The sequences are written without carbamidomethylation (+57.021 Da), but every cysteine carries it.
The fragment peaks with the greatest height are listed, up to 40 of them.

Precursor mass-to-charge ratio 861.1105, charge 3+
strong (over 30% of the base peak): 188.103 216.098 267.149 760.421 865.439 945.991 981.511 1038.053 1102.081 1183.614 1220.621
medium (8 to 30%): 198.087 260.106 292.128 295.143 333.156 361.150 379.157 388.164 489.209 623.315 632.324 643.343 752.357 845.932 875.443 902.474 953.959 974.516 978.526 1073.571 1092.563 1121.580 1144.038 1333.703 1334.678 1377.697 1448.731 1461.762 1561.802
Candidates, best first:
  NTYGALASLELAQQFVDKNELEK | firm
PTMs: none
Elemental formula: C114H181N29O39
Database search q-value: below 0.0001
Precursor neutral mass: 2580.310 Da
Residues whose order the peaks leave open: N1-T2, E10-L11, N19-K23
Peaks accounted for: y20²⁺ 1102.081, y17²⁺ 981.511, b2 216.098, y21²⁺ 1183.614, a2 188.103, y16²⁺ 945.991, y18²⁺ 1038.053, y6 760.421, y12 1448.731, b3-H2O 361.150, y9 1121.580, y19²⁺ 1073.571, y15²⁺ 902.474, b2-H2O 198.087, y7 875.443, int(YGA) 292.128, b3 379.157, y8 974.516, y14²⁺ 845.932, y11 1377.697, b5-H2O 489.209, y5 632.324
Probably mixed in: MQQLQNIIETAFER (2+), giving b2 260.106, b3 388.164, y5 623.315, y6 752.357, y7 865.439, y8 978.526, y9 1092.563, y10 1220.621, y11 1333.703, y12 1461.762

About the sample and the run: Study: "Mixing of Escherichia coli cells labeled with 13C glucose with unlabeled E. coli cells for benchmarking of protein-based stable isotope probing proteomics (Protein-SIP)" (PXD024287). Sample source (organism): Escherichia coli. The protease here was trypsin. Fragment spectra were generated by HCD and measured on Q Exactive Plus.